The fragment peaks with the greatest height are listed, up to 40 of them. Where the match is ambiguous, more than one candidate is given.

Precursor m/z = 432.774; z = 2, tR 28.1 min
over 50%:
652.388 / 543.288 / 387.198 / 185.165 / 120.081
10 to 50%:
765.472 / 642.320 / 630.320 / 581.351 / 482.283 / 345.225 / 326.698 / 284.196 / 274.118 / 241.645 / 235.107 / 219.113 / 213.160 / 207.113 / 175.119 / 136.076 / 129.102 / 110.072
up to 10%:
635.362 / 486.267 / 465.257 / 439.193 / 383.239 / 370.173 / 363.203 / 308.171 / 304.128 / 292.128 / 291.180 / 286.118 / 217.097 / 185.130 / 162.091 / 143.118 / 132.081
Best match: VIAVHGIR - high
Formula: C39H69N13O9
Cleavages seen: 6 of 7
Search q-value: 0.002
Residues whose order the peaks leave open: G6-I7
Labelled peaks:
652.39,y6
185.17,a2
175.12,y1
482.28,y4
213.16,b2
241.65,y4++
581.35,y5
110.07,H immonium
345.23,y3
284.20,b3
326.70,y6++
765.47,y7
308.17,int. AVH
291.18,y5++
383.24,y7++
465.26,y4-NH3
185.13,int. IA
635.36,y6-NH3

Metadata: The analysed material came from Drosophila melanogaster. The protein sample was treated with trypsin for digestion. Spectra were acquired by HCD fragmentation; the instrument was Q Exactive.